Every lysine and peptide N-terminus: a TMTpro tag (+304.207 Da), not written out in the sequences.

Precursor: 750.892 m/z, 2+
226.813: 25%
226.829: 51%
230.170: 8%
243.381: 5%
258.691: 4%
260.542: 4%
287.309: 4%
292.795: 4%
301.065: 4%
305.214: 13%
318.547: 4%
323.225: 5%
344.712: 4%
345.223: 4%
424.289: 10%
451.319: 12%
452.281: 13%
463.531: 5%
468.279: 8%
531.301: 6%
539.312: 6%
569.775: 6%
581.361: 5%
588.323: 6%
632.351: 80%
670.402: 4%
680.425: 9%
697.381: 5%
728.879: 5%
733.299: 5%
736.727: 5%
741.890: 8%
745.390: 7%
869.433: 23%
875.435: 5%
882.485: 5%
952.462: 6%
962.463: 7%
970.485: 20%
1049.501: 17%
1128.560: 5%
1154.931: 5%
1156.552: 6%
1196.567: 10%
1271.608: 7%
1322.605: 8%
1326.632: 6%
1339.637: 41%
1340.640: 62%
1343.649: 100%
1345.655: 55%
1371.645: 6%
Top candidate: FSSAGDTWAVR [near certain]
PTMs: only the fixed ones | Theoretical neutral mass: 1499.7693 Da | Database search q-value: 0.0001 | Protein match: Uncharacterized protein (Bd2351, Q6MKN7) | Organism: Bdellovibrio bacteriovorus | Order taken from the database: G5-D6, A9-R11
Annotation: 305.214 -> whole tag, 345.223 -> y3+, 424.289 -> a1+, 452.281 -> b1+, 531.301 -> y4+, 539.312 -> b2+, 632.351 -> y5+, 697.381 -> b4+, 741.890 -> prec-H2O++, 869.433 -> b6+, 875.435 -> y8+, 952.462 -> b7-H2O+, 962.463 -> y9+, 970.485 -> b7+, 1049.501 -> y10+, 1128.560 -> a8+, 1156.552 -> b8+

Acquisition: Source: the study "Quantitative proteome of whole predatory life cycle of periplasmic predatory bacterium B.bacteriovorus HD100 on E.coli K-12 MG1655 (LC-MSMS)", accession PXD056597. Material from Bdellovibrio bacteriovorus HD100 was analysed. Proteins were cut into peptides with trypsin. Instrument for these spectra: Orbitrap Fusion Lumos.